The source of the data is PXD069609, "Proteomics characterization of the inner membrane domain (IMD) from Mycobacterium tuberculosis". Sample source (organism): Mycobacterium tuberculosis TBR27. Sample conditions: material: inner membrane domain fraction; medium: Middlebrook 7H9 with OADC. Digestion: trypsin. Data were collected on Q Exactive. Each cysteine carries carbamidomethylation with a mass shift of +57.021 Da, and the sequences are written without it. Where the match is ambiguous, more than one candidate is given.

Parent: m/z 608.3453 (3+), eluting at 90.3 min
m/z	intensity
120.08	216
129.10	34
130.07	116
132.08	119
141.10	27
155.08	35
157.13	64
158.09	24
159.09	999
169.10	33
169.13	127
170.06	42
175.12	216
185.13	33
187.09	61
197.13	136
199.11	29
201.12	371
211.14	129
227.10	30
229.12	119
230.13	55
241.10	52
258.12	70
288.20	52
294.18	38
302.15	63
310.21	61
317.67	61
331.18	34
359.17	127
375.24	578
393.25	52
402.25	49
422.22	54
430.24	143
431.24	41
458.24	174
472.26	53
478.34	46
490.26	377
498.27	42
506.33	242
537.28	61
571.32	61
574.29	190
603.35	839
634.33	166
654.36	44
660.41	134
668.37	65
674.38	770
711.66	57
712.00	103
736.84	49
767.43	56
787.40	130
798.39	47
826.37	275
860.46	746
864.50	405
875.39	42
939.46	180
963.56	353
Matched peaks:
- y1+, 175.12
- y2+, 288.20
- y3+, 375.24
- y4+, 490.26
- y5+, 603.35
- y6+, 674.38
- y7+, 860.46
- b2+, 211.14
- b3+, 310.21
- b5+, 506.33
- b7+, 660.41
- b9+, 864.50
- b10+, 963.56
- y1-NH3+, 158.09
- y4-H2O+, 472.26
- y7-NH3++, 422.22
- a5+, 478.34
- int. PG, 155.08
- int. AL-CO, 157.13
- int. PV-CO, 169.13
- int. AL, 185.13
- int. PV, 197.13
- int. SL, 201.12
- int. LD, 229.12
- int. WA-CO, 230.13
- int. WA, 258.12
- int. PVP, 294.18
- int. PGF, 302.15
- int. PGFG, 359.17
- int. PVPV, 393.25
- int. PGFGV, 458.24
- int. PVPGF, 498.27
- imm. F, 120.08
- imm. W, 159.09
Sequences that fit:
#1 IPVPVPGFGVWALDSLR 99%
Mods: none; Chemical formula: C88H135N21O21; Theoretical neutral mass: 1822.0141 Da; Precursor mass error: -0.0 ppm; Backbone bonds with an ion: 12 of 16; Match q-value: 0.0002; Protein: Uncharacterized protein Rv0501 (Rv0501, P9WKT3); Species: Mycobacterium tuberculosis; Observed mass: 1822.014 Da
Likely interfering peptide: FRTEYEIVNVGDINR, charge 3, m/z 608.98; its peaks: y3+ 402.25, y5+ 574.29, y7+ 787.40, b6+ 826.37, b7+ 939.46